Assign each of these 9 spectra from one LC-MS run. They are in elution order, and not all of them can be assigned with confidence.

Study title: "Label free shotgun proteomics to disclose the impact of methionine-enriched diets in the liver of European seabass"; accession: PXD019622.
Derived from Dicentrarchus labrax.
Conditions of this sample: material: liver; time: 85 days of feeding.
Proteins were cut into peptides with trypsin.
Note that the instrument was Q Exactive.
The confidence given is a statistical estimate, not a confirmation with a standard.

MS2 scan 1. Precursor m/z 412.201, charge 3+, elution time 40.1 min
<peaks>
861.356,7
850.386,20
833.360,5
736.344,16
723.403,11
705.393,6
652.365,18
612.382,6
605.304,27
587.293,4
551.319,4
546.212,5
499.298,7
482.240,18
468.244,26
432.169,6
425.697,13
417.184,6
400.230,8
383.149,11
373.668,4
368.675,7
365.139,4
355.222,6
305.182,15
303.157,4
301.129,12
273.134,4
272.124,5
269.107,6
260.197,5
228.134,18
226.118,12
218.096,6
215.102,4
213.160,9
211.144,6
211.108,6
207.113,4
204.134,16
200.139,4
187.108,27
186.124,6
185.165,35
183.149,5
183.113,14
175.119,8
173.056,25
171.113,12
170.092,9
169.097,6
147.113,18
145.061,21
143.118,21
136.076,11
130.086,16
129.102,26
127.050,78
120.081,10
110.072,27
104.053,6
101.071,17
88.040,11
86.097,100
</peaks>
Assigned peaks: no assignments
Putative IDs: none found

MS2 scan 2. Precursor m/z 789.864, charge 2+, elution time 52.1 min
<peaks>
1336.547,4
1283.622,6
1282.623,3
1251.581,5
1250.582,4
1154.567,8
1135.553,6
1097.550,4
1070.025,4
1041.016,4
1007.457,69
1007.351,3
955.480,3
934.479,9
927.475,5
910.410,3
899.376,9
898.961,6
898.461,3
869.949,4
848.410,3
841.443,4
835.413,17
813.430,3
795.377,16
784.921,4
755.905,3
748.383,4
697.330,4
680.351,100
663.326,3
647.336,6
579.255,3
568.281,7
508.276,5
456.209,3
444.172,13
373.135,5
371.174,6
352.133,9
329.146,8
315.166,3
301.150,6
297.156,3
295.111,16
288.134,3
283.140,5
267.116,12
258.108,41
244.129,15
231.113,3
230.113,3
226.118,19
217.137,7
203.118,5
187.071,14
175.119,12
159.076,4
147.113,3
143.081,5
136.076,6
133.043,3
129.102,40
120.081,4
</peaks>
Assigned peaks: no assignments
Putative IDs: none found

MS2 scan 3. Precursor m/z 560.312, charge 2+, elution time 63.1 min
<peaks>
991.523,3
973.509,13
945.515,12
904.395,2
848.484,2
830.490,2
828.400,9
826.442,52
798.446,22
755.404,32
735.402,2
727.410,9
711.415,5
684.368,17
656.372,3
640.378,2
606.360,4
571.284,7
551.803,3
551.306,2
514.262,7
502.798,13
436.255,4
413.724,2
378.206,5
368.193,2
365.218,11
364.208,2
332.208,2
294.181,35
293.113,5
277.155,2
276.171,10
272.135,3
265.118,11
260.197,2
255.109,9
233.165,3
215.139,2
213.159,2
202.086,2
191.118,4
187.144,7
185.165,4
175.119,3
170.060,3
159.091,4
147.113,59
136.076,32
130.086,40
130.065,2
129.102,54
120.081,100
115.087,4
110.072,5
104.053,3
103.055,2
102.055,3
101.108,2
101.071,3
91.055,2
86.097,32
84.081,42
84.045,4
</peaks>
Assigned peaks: no assignments
Putative IDs: none found

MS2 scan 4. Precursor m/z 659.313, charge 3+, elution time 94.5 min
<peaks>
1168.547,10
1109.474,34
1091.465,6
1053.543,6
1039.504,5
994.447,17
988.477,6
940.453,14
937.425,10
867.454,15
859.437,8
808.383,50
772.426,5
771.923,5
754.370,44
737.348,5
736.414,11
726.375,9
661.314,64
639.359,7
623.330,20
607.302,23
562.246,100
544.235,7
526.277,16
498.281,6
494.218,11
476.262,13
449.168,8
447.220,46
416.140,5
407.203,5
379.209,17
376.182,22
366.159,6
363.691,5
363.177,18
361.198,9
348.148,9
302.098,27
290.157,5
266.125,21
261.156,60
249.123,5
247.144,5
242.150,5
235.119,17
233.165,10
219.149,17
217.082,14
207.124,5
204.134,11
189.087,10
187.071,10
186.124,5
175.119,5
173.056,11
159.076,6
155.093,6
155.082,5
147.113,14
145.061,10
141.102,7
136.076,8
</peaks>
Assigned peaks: no assignments
Putative IDs: not identified

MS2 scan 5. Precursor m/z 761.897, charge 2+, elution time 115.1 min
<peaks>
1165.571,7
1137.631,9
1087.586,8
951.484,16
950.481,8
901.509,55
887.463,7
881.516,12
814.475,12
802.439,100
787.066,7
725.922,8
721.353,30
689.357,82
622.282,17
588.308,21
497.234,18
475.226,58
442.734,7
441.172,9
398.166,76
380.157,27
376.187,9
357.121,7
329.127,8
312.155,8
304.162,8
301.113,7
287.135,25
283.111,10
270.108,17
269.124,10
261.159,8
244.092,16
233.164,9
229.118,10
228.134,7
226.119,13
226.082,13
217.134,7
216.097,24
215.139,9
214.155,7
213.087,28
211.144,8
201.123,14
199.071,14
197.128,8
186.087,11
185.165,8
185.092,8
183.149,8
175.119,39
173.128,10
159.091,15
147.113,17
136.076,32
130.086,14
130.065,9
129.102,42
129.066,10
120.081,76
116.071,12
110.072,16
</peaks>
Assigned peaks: no assignments
Putative IDs: unassigned

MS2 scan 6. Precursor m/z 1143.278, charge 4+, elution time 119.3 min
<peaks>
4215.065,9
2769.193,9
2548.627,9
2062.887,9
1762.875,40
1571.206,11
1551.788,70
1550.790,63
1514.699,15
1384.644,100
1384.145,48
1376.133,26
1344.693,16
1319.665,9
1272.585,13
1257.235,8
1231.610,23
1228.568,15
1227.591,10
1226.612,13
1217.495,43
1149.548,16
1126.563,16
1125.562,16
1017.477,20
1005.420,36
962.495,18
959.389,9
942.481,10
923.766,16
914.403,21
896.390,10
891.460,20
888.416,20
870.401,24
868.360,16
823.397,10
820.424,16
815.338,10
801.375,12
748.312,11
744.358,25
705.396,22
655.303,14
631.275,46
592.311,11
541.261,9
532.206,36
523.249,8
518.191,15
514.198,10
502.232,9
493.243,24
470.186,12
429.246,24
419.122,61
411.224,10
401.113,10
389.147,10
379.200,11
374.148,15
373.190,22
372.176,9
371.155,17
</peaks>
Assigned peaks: no assignments
Putative IDs: unknown

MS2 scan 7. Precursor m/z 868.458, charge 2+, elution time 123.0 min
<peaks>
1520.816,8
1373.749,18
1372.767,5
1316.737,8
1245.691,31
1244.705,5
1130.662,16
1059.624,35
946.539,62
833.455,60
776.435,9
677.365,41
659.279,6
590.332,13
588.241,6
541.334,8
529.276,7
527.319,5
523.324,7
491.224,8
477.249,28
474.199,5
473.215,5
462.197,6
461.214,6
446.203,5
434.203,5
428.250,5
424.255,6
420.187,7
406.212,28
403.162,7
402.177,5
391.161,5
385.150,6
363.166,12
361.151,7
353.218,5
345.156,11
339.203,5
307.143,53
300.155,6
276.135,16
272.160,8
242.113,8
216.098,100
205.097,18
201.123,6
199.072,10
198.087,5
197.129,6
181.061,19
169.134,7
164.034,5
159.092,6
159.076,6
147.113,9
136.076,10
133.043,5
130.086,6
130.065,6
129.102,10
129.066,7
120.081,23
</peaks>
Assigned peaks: no assignments
Putative IDs: unidentified

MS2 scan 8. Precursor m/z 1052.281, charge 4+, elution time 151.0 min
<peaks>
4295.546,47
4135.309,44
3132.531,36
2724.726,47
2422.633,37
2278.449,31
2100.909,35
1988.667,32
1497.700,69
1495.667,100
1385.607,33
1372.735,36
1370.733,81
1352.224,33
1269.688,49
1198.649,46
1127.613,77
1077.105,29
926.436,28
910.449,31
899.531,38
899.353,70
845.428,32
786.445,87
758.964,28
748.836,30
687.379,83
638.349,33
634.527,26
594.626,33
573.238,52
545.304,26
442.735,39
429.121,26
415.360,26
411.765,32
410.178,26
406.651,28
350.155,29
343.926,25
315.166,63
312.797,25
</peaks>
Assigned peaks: no assignments
Putative IDs: not identified

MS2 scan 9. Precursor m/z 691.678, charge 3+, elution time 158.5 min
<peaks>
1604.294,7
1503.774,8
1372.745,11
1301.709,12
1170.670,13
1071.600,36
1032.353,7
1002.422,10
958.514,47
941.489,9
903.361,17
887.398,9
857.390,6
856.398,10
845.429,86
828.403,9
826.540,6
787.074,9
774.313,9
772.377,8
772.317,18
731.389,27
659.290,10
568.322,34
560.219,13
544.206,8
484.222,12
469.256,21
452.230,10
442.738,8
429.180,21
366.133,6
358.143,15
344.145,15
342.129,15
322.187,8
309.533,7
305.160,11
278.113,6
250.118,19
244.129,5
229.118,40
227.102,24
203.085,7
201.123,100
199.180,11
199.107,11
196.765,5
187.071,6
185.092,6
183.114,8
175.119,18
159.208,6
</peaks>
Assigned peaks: no assignments
Putative IDs: no reliable match